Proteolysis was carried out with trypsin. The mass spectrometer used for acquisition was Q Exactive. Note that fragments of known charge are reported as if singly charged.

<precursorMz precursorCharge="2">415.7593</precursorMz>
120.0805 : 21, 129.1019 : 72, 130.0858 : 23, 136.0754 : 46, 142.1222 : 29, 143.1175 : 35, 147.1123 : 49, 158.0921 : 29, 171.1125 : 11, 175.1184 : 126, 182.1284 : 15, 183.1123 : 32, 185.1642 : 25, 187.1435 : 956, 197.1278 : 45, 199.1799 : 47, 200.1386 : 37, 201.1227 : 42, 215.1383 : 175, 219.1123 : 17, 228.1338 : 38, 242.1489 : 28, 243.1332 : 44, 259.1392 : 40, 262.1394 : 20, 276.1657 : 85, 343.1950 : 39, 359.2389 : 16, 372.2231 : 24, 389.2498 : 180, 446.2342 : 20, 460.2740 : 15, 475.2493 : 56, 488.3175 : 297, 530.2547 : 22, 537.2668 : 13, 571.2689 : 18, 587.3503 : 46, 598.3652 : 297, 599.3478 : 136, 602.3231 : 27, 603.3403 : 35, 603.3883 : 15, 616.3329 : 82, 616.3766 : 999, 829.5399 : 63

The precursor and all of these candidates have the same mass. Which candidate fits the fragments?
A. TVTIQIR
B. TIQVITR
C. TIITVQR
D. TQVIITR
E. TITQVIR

B, which is TIQVITR. Number of matched b and y ions: 2 for A, 7 for B, 3 for C, 3 for D and 3 for E.

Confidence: firm
Peak labels: 158.0921 (y_1-17), 175.1184 (y_1), 187.1435 (a_2), 197.1278 (b_2-18), 200.1386 (int QV-28), 215.1383 (b_2), 228.1338 (int QV), 242.1489 (int IQ), 259.1392 (y_2-17), 276.1657 (y_2), 343.1950 (b_3), 372.2231 (y_3-17), 389.2498 (y_3), 488.3175 (y_4), 598.3652 (y_5-18), 599.3478 (y_5-17), 616.3766 (y_5)